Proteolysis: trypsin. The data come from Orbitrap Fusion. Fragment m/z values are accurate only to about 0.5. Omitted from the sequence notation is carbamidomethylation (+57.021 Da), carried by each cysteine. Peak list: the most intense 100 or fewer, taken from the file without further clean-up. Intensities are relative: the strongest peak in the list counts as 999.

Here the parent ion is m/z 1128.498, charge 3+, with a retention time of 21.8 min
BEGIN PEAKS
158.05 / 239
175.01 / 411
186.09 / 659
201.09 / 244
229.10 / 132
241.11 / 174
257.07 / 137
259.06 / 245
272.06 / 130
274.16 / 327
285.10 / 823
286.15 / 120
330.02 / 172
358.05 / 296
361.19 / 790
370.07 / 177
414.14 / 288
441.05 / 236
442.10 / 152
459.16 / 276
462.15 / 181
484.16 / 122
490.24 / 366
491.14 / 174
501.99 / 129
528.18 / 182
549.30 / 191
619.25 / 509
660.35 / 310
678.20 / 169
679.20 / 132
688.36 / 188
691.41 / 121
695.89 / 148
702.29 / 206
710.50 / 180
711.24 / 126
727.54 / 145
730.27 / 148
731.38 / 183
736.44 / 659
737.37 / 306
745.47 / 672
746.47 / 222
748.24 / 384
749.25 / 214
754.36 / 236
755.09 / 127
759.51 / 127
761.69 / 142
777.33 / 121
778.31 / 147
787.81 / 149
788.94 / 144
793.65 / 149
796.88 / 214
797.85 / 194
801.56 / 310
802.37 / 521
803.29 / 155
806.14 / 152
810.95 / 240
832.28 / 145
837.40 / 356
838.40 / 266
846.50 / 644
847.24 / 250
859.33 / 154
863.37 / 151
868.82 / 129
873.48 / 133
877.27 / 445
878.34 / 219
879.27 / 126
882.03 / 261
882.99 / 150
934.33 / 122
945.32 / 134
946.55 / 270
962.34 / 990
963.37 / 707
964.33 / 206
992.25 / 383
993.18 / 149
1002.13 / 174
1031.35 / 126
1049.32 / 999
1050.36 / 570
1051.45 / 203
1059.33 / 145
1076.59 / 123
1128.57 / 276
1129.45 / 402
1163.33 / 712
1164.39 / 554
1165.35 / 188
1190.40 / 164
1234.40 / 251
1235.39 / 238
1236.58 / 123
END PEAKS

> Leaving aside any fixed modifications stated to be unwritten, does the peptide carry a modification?
No, none.

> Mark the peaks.
175.01 (y1 +R), 274.16 (y2 +V), 361.19 (y3 +S), 490.24 (y4 +E), 619.25 (y5 +E), 748.24 (y6 +E), 877.27 (y7 +E), 992.25 (y8 +D), 1049.32 (y9 +G), 1163.33 (y10 +N), 1234.40 (y11 +A), 186.09 (b2 +NA), 285.10 (b3 +V), 414.14 (b4 +E), 863.37 (b9), 962.34 (b10 +V), 1059.33 (b11 +P), 1190.40 (b12 +M), 660.35 (b13^2 +E), 754.36 (b15^2 +TS), 810.95 (b16^2 +L), 846.50 (b17^2 +A), 882.03 (b18^2 +A), 946.55 (b19^2 +E), 730.27 (y6-H2O), 945.32 (b10-NH3), 837.40 (b17-H2O^2), 778.31 (a8), 934.33 (a10), 158.05 (a2 or y1-NH3), 257.07 (a3 or y2-NH3), 749.25 (y6 M+1), 878.34 (y7 M+1), 963.37 (b10 M+1), 993.18 (y8 M+1), 1050.36 (y9 M+1), 1164.39 (y10 M+1), 1235.39 (y11 M+1)

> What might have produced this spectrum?
NAVESPHAGVPMETSLAAEEEANGDEEEESVR [near certain, 99%]